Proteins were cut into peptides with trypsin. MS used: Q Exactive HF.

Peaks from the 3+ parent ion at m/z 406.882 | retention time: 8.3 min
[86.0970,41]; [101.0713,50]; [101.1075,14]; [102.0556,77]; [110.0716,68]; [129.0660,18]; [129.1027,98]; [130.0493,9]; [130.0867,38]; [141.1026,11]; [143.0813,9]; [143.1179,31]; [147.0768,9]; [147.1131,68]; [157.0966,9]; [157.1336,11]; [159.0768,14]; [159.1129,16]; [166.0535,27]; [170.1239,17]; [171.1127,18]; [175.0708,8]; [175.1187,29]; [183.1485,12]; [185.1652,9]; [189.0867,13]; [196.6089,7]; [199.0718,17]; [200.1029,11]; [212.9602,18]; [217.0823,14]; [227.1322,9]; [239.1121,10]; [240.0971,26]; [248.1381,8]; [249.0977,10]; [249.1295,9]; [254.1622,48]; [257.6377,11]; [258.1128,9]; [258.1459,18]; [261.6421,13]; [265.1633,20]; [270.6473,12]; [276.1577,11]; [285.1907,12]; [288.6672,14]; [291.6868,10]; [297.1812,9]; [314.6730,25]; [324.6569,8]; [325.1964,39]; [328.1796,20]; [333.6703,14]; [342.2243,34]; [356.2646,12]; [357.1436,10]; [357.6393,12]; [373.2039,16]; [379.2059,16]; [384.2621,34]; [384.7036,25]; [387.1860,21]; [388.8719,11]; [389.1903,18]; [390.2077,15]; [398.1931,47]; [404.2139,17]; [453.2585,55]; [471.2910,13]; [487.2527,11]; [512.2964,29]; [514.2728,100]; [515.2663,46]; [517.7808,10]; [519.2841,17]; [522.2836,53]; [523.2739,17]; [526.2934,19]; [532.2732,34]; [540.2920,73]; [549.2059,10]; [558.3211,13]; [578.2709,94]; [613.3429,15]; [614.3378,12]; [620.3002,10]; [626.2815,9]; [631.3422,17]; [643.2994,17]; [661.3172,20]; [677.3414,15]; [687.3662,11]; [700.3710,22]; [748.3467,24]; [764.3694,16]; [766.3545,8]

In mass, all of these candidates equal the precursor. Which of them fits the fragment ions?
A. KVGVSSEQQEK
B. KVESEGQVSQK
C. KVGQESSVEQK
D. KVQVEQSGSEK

A

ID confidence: secure, 99%
Interpreted peaks: 147.1131: y1; 276.1577: y2; 404.2139: y3; 532.2732: y4; 661.3172: y5; 748.3467: y6; 285.1907: b3; 384.2621: b4; 471.2910: b5; 558.3211: b6; 687.3662: b7; 129.1027: y1-18; 130.0867: y1-17; 258.1459: y2-18; 387.1860: y3-17; 257.6377: y4-18^2+; 643.2994: y5-18; 101.1075: a1; 356.2646: a4; 101.0713: imm Q; 102.0556: imm E